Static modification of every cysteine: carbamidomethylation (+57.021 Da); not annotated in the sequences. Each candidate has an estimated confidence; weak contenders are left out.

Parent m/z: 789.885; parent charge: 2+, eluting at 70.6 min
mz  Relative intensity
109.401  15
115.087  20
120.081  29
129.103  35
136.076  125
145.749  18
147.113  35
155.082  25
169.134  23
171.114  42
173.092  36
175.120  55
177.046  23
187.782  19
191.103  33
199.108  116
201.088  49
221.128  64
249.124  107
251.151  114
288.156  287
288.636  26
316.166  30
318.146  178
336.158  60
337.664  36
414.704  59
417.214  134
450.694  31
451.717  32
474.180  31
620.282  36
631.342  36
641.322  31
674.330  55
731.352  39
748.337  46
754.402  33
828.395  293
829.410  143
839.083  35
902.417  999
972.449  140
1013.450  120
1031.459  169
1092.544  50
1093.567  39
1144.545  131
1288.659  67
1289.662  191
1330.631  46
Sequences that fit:
1. TFSVLEPGGAGGCAQK, probability 99%
Elemental formula: C67H107N19O23S
Monoisotopic mass: 1577.7508 Da
Backbone bonds with an ion: 8 of 15
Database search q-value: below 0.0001
Source protein: N-acetylglucosamine-1-phosphodiester alpha-N-acetylglucosaminidase (Nagpa, Q8BJ48)
Protein positions: 104-119
Precursor neutral mass: 1577.755 Da
Order not shown by the fragments: T1-F2, P7-G8, G9-A10, G11-Q15
Peak labels: 147.113 is y1; 620.282 is y6; 748.337 is y8; 902.417 is y10; 451.717 is y10²⁺; 1031.459 is y11; 1144.545 is y12; 1330.631 is y14; 249.124 is b2; 336.158 is b3; 129.103 is y1-H2O; 1013.450 is y11-H2O; 318.146 is b3-H2O; 417.214 is b4-H2O; 221.128 is a2; 155.082 is int. PG; 120.081 is immonium F

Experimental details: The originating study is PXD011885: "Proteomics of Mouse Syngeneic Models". Species: Mus musculus. The sample: strain: RENCA; tumor type: renal cancer; extract: membrane-enriched fraction. The protease here was trypsin. Instrument and fragmentation method: Q Exactive, HCD.